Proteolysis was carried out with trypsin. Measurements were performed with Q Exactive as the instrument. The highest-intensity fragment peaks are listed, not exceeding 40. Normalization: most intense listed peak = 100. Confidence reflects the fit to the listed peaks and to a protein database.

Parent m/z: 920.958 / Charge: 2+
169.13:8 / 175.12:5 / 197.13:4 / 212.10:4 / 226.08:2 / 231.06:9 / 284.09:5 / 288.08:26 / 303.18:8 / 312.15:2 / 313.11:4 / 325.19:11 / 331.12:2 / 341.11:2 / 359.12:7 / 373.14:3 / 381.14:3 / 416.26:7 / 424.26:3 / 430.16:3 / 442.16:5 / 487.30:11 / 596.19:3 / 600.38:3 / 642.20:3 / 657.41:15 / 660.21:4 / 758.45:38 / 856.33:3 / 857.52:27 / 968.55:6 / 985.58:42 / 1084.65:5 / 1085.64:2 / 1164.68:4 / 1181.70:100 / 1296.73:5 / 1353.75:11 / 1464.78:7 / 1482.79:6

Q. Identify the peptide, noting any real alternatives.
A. DDGAT[+27.9949]GDPVQVTGLALGAR (confidence 0.90)

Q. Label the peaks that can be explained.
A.
m/z 169.13: PV-CO internal
m/z 175.12: y1+
m/z 197.13: PV internal
m/z 231.06: b2+
m/z 288.08: b3+
m/z 303.18: y3+
m/z 312.15: DPV internal
m/z 325.19: PVQ internal
m/z 331.12: a4+
m/z 341.11: b4-H2O+
m/z 359.12: b4+
m/z 373.14: DGAT[+27.9949] internal
m/z 416.26: y4+
m/z 424.26: PVQV internal
m/z 487.30: y5+
m/z 600.38: y6+
m/z 642.20: b7-H2O+
m/z 657.41: y7+
m/z 660.21: b7+
m/z 758.45: y8+
m/z 856.33: b9+
m/z 857.52: y9+
m/z 968.55: y10-NH3+
m/z 985.58: y10+
m/z 1084.65: y11+
m/z 1164.68: y12-NH3+
m/z 1181.70: y12+
m/z 1296.73: y13+
m/z 1353.75: y14+
m/z 1464.78: y15-H2O+
m/z 1482.79: y15+

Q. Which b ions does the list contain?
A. b2, b3, b4, b7 and b9.

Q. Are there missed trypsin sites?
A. Missed cleavages: none.

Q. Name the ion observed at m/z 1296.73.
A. The peak at m/z 1296.73 belongs to y13+, i.e. the last 13 residues (DPVQVTGLALGAR), charge 1+.

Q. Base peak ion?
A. The ion y12+ accounts for m/z 1181.70: the last 12 residues (PVQVTGLALGAR), charge 1+.